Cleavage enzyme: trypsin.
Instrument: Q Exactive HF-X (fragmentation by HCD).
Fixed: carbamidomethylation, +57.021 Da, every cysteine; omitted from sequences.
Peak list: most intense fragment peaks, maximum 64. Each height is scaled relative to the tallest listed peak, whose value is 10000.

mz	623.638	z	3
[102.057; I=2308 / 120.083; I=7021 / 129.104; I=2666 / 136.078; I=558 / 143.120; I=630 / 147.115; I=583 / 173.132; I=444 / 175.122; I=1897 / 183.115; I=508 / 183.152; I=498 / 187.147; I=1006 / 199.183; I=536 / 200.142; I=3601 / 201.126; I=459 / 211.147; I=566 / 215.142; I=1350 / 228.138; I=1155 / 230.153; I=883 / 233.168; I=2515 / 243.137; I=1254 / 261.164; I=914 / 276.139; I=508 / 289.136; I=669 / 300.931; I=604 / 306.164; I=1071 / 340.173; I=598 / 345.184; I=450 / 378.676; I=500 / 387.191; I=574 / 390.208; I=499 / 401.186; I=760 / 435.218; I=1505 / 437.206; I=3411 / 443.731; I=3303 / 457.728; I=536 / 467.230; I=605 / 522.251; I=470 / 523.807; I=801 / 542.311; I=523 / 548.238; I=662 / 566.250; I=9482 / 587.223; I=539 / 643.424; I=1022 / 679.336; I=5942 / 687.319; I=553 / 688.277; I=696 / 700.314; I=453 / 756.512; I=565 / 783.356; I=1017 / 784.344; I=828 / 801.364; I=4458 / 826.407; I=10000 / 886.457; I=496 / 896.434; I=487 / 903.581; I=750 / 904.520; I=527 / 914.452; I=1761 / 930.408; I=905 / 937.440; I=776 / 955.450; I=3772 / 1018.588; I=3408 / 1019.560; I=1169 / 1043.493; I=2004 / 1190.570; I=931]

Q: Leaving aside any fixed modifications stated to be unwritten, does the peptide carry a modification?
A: Yes, the following: deamidation on N3.

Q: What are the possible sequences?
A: LTN[Deamidated]HGYNIEFIEMMR (95%)

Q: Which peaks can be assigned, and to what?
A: 102.057 [immonium E] | 120.083 [immonium F] | 136.078 [immonium Y] | 175.122 [y(1)] | 187.147 [a(2)] | 200.142 [internal NI-CO] | 215.142 [b(2)] | 228.138 [internal NI] | 233.168 [internal FI-CO] | 243.137 [internal IE] | 261.164 [internal FI] | 289.136 [y(2)-NH3] | 306.164 [y(2)] | 340.173 [y(5)^2] | 390.208 [internal IEF] | 401.186 [b(7)^2] | 437.206 [y(3)] | 457.728 [b(8)^2] | 467.230 [b(4)] | 522.251 [b(9)^2] | 548.238 [y(4)-H2O] | 566.250 [y(4)] | 679.336 [y(5)] | 687.319 [b(6)] | 783.356 [b(7)-H2O] | 784.344 [b(7)-NH3] | 801.364 [b(7)] | 826.407 [y(6)] | 886.457 [a(8)] | 896.434 [b(8)-H2O] | 914.452 [b(8)] | 937.440 [y(7)-H2O] | 955.450 [y(7)] | 1043.493 [b(9)] | 1190.570 [b(10)]